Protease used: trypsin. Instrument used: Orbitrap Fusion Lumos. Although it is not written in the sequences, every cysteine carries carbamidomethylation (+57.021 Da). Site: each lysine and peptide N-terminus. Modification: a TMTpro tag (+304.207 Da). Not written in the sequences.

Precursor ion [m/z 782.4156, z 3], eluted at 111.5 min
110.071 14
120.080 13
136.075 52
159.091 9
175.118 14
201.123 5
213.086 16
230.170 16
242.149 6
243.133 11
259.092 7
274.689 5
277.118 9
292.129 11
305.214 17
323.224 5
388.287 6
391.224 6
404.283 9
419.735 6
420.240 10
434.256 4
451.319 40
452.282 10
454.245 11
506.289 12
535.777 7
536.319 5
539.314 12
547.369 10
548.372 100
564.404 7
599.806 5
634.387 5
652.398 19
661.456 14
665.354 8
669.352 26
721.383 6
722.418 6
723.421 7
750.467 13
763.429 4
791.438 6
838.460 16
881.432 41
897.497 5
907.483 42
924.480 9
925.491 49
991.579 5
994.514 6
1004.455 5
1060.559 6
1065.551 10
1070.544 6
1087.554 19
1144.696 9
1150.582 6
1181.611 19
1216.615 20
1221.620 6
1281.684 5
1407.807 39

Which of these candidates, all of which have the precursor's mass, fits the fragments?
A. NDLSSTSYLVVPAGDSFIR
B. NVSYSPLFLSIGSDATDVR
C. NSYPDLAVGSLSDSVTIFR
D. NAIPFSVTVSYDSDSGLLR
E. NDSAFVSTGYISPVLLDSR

C, peptide NSYPDLAVGSLSDSVTIFR. Counting the matched b and y ions gives 2 for A, 1 for B, 10 for C, 1 for D and 1 for E.

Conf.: almost certain, 99%
Interpreted peaks:
120.080,immonium F
136.075,immonium Y
175.118,y(1)
305.214,tag ion
506.289,b(2)
536.319,y(4)
669.352,b(3)
722.418,y(6)
881.432,b(5)
924.480,y(8)
994.514,b(6)
1065.551,b(7)
1181.611,y(11)